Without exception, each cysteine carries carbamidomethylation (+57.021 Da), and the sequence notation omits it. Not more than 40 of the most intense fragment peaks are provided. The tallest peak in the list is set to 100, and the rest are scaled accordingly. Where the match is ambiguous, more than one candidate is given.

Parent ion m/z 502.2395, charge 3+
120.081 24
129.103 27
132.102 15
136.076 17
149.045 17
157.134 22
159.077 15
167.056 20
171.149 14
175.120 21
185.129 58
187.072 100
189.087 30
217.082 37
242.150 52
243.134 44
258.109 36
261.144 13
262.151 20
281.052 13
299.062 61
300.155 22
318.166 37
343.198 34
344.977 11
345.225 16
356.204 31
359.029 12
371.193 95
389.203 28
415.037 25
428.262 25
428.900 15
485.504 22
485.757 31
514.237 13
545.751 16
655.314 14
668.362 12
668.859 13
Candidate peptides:
- SEVVSQDFVHDSR (confidence 0.75)
Peak assignments:
120.081: imm(F)
175.120: y1
189.087: a2
217.082: b2
262.151: y2
514.237: y4
545.751: y9 2+

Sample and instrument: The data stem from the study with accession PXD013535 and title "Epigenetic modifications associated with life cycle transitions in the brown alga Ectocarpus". Sampled organism(s): Ectocarpus siliculosus. Histones acid-extracted from isolated nuclei, TCA-precipitated, separated on 14% SDS-PAGE; bands excised and digested with trypsin/LysC (or chymotrypsin, ArgC, elastase); nanoLC-MS/MS on Q Exactive HF-X or TripleTOF 6600, Mascot search. The sample: strain: Ec32; material: histones from isolated nuclei; extract: acid-extracted histones, SDS-PAGE gel band, protease digest. The digestion used trypsin. Fragment spectra were generated by HCD and measured on Q Exactive HF-X.